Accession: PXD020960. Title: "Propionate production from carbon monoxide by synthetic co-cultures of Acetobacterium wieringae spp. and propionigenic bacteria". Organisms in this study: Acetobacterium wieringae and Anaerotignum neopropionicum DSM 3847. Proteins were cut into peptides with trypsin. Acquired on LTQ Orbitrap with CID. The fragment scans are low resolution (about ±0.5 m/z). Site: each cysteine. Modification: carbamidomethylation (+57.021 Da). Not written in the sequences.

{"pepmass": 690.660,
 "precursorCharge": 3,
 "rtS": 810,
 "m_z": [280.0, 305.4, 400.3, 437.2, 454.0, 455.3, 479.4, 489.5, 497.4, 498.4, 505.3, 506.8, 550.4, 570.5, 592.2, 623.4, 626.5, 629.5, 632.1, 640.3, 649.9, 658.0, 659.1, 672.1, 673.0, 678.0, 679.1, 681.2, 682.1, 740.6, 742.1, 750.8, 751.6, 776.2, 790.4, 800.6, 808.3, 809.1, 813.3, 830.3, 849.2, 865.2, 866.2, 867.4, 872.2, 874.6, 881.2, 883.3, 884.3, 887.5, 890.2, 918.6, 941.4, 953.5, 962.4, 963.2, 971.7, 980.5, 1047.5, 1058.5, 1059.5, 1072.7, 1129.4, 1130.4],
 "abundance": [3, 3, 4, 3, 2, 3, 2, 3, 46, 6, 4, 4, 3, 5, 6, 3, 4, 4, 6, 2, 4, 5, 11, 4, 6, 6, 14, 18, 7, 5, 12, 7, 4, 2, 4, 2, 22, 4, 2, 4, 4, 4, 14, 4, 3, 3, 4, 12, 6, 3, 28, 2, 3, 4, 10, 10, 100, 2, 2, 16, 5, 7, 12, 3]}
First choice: KYYDENKASYDTSTVSAK
Confidence: 99%
Mods: none | Theoretical neutral mass: 2068.9589 Da | Bond coverage: 9 of 17 | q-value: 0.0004 | Stretches of unproven order: Y3-D4, E5-N6, S9-T12, T14-V15, S16-K18
Peak assignments: 505.3 [y5], 592.2 [y6], 629.5 [y12 2+], 681.2 [b5-H2O], 682.1 [b5-H2O 13C], 742.1 [y14-H2O 2+ or y14-NH3 2+], 750.8 [y14 2+], 790.4 [y8-H2O], 808.3 [y8 or y15 2+], 813.3 [b6], 883.3 [b15 2+], 890.2 [y16 2+], 941.4 [b7], 962.4 [b17 2+ or y17-H2O 2+], 971.7 [y17 2+], 1058.5 [y10], 1059.5 [y10 13C], 1129.4 [y11], 1130.4 [y11 13C]